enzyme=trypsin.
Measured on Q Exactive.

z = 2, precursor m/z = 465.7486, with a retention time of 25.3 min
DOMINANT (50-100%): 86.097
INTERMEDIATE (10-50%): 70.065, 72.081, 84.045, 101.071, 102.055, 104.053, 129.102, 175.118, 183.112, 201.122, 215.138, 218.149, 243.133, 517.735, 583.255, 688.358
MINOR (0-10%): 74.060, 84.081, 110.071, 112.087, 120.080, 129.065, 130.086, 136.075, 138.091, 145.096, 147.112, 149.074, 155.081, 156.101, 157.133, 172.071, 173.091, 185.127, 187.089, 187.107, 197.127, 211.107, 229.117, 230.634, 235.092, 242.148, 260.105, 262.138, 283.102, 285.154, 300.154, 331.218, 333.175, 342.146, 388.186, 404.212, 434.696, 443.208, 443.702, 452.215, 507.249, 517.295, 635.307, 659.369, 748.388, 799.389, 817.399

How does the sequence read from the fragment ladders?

For precursor m/z 465.7486 and charge 2+: neutral mass 929.483 Da.

y series | from C-terminus | start H2O + H+ (19.018):
y1 147.112: +128.094 = K
y2 218.149: +71.037 = A
y3 333.175: +115.026 = D
y4 404.212: +71.037 = A
y5 517.295: +113.083 = L/I
y7 688.358: +171.063 = tentatively G + N, order unknown
y8 817.399: +129.041 = E
MH+ minus the last y ion: 113.09 = L/I

Start at 1.007 (a proton) and follow the b series from the N-terminus:
b2 243.133: +242.126 = tentatively E + L/I, or K + N, order unknown
b3 300.154: +57.021 = G

Across the two ladders, b 300.154 to the complement of y 517.295: 114.05 = N

The peptide in the match is LEGNLADAK, at 929.482 Da by calculation. The ladders do not distinguish L from I.

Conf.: 99%
Fragment assignments: immonium L/I (86.097) | a2 (215.138) | y2-NH3 (201.122) | y7 (688.358) | immonium E (102.055) | y2 (218.149) | b2 (243.133) | immonium E-H2O (84.045) | y1-H2O (129.102) | immonium K-NH3 (84.081) | y1 (147.112) | y8 (817.399) | y3 (333.175) | y4 (404.212) | y1-NH3 (130.086) | internal LA (185.127) | internal LA-CO (157.133) | internal GNL (285.154) | internal GN (172.071) | b3 (300.154) | y5 (517.295) | y8-H2O (799.389)